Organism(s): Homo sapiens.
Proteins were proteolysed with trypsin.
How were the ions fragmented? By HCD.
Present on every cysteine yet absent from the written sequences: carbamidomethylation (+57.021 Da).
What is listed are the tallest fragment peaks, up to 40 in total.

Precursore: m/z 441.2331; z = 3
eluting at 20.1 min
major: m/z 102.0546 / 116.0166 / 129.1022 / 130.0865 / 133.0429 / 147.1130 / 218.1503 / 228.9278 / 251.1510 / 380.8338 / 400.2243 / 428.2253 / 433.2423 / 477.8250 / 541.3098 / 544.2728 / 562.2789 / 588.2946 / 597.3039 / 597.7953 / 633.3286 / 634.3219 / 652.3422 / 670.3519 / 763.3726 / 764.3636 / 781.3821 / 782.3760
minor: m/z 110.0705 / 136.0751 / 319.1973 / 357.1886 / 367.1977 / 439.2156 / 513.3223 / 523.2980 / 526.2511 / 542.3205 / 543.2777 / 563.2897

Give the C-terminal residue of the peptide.
Lysine, i.e. K.

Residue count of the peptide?
Its length is 11 residues.

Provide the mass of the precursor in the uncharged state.
1320.677 Da; that is (m/z − 1.00728) times 3.

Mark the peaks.
102.0546 (a1), 129.1022 (y1-H2O), 130.0865 (y1-NH3), 136.0751 (immonium Y), 147.1130 (y1), 357.1886 (b3), 367.1977 (y3), 428.2253 (b4), 523.2980 (y4), 541.3098 (b5), 588.2946 (b10^2), 652.3422 (y5), 670.3519 (b6), 763.3726 (y6-H2O), 764.3636 (y6-NH3), 781.3821 (y6), 782.3760 (b7-NH3)

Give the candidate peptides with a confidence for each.
ERAAIEERYGK [0.98]

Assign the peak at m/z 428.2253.
m/z: 428.2253 | Ion: b4 | Description: the first 4 residues (ERAA), charge 1+